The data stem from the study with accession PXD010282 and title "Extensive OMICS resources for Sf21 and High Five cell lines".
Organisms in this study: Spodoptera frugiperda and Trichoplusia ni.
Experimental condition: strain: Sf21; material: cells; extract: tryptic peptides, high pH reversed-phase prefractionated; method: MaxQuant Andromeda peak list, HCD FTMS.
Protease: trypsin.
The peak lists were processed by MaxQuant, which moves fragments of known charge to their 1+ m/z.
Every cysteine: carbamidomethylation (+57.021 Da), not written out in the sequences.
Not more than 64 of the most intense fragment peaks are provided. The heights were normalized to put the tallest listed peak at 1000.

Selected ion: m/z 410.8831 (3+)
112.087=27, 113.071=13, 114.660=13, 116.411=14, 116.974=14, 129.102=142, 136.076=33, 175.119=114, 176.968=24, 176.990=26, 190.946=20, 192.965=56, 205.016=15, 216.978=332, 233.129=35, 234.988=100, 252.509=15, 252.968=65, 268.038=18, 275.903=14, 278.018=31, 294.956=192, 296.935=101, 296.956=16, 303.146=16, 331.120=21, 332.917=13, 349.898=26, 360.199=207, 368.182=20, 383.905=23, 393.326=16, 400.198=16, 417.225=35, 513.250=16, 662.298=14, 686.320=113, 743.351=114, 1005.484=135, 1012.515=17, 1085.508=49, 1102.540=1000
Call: KPYRPNDGQR - secure
Chemical formula: C52H83N19O16; Mass error: +0.8 ppm; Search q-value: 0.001; Measured neutral mass: 1229.627 Da; Order not shown by the fragments: Y3-R4, P5-D7, G8-Q9
What each peak is: 112.09 imm(R-NH3), 136.08 imm(Y), 175.12 y1, 360.20 y3, 368.18 y9+++, 417.23 PYR internal, 686.32 y6, 743.35 PYRPND internal, 1005.48 y8, 1085.51 y9-NH3, 1102.54 y9